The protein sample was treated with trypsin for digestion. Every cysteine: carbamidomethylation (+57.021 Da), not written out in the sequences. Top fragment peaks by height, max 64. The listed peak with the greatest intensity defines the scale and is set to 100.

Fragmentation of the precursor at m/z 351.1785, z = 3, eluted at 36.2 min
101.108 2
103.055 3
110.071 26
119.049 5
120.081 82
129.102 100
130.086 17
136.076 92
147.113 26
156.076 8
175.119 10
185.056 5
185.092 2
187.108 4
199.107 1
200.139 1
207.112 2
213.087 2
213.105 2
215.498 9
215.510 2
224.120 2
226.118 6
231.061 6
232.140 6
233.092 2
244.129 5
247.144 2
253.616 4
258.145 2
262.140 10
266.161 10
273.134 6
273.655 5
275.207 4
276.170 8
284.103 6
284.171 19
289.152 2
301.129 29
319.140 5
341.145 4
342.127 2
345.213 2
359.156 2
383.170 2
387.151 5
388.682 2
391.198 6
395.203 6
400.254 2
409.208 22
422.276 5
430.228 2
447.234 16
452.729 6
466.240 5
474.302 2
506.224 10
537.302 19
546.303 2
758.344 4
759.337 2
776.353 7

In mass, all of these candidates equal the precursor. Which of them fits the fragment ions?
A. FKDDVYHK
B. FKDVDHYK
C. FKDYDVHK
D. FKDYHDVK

Option A.

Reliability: 0.99
Fragment assignments: 101.108 K immonium; 110.071 H immonium; 120.081 F immonium; 129.102 y1-H2O; 130.086 y1-NH3; 136.076 Y immonium; 147.113 y1; 224.120 y3^2; 231.061 int DD; 244.129 int KD; 253.616 b4^2; 266.161 y2-H2O; 273.134 int YH-CO; 273.655 y4^2; 276.170 b2; 284.171 y2; 301.129 int YH; 359.156 int KDD; 388.682 y6^2; 391.198 b3; 447.234 y3; 452.729 y7^2; 506.224 b4; 546.303 y4; 758.344 y6-H2O; 776.353 y6